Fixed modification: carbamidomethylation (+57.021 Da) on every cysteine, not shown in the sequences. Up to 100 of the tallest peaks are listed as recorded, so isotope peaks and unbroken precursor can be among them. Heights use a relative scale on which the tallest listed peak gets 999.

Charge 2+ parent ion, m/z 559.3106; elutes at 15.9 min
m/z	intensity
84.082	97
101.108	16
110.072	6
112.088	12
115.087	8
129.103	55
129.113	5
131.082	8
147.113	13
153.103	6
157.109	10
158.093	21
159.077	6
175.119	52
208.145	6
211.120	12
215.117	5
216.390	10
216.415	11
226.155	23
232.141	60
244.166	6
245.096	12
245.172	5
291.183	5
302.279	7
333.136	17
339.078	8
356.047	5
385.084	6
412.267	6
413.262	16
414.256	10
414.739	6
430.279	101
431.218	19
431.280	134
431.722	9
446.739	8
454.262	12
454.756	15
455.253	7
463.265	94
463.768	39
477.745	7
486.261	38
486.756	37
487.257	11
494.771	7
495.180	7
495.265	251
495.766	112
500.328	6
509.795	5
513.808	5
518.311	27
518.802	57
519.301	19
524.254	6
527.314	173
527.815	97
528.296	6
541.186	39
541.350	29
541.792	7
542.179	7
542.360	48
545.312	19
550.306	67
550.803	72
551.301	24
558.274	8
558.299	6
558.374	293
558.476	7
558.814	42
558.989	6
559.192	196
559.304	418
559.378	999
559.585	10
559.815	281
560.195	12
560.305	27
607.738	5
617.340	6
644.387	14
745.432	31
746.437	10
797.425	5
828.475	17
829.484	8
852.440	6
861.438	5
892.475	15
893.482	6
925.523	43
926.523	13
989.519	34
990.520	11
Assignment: KPM[+15.9949]TVNAGRK
Probability: 99%
Mods: oxidation on M3 | Mass error: -0.6 ppm | Matched intensity: 35% | Protein match: 60S ribosomal protein L28, putative (Esi_0168_0020, D8LGI5) | Residues: 142-151 | Order not shown by the fragments: A7-R9
Explained peaks: imm. K-NH3 at 84.082, a1+ at 101.108, imm. R-NH3 at 112.088, y1-H2O+ at 129.103, imm. R at 129.113, y1+ at 147.113, b2-H2O+ at 208.145, b2+ at 226.155, y4-H2O+ at 413.262, y8-CH4SO++ at 414.739, y4+ at 431.280, y8++ at 446.739, y9-CH4SO++ at 463.265, y9-CH4SO++ isotope at 463.768, b9-NH3++ at 477.745, b9++ at 486.261, y9-NH3++ at 486.756, y9-NH3++ isotope at 487.257, y9++ at 495.265, y9++ isotope at 495.766, prec-CH4SO++ at 527.314, prec-CH4SO++ isotope at 527.815, y5-NH3+ at 528.296, y5+ at 545.312, prec-H2O++ at 550.306, prec-NH3++ at 550.803, prec-NH3++ isotope at 551.301, y6+ at 644.387, y7+ at 745.432, y7+ isotope at 746.437, y8-CH4SO+ at 828.475, y8-CH4SO+ isotope at 829.484, y8+ at 892.475, y8+ isotope at 893.482, y9-CH4SO+ at 925.523, y9-CH4SO+ isotope at 926.523, y9+ at 989.519, y9+ isotope at 990.520

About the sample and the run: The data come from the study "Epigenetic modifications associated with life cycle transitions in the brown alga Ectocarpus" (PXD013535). Organism of origin: Ectocarpus siliculosus. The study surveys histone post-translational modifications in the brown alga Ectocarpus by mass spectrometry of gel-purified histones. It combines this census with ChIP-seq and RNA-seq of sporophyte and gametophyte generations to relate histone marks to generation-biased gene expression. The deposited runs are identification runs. Enzymatic digestion was performed using trypsin. Instrument: Q Exactive HF-X; fragmentation: HCD.